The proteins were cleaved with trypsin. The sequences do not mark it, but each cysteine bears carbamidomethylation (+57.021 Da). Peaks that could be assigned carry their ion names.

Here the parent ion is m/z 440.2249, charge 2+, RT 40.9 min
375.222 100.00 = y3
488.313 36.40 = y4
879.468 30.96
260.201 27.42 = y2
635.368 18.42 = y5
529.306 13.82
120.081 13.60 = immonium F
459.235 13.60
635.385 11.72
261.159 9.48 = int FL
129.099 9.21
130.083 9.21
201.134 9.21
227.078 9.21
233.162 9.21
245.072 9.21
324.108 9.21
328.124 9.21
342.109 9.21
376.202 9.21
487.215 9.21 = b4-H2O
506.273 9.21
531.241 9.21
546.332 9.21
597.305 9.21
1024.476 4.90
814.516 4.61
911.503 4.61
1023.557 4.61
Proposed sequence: EDFLDIK
Match confidence: 0.95
PTMs: none
Formula: C40H62N8O14
Mass error: -3.7 ppm
Bonds covered: 4 of 6
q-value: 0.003
Precursor neutral mass: 878.435 Da